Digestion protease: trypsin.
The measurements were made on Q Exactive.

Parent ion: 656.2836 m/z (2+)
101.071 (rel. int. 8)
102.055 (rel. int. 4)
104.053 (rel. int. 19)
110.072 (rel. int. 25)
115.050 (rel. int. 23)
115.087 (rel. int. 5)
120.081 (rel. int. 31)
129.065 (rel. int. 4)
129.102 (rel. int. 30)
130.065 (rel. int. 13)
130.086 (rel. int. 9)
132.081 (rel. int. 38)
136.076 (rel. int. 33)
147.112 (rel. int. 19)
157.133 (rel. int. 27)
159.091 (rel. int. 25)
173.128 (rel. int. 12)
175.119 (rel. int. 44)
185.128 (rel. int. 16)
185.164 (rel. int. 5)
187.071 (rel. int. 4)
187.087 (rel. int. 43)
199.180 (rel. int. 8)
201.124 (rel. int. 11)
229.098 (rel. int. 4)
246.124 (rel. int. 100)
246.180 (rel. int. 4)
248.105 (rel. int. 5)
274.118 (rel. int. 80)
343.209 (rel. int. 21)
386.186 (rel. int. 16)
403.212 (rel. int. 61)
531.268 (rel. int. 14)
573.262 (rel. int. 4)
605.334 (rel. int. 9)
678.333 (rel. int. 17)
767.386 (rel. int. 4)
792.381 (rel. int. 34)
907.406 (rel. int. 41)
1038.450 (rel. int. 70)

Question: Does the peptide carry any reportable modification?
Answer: No, nothing to report.

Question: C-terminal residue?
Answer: Arginine [R].

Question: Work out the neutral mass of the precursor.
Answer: Subtract 1.00728 from the m/z and multiply the result by 2: 1310.553 Da.

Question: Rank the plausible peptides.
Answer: SWMDNFQPMR
Reliability: confident
Other candidates: none

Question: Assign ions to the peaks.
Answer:
y1	175.119
y3	403.212
y4	531.268
y5	678.333
y6	792.381
y7	907.406
y8	1038.450
b2	274.118
y3-NH3	386.186
a2	246.124
imm Q	101.071
imm M	104.053
imm F	120.081
imm W	159.091

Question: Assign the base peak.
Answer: The peak at m/z 246.124 is a2: the first 2 residues (SW), charge 1+, minus CO.

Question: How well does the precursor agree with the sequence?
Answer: The mass error is -0.7 ppm, as the calculated m/z is 656.2841.

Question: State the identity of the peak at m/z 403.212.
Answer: Assignment for m/z 403.212: y3, i.e. the last 3 residues (PMR), charge 1+.

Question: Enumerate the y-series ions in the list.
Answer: y1, y3, y4, y5, y6, y7 and y8.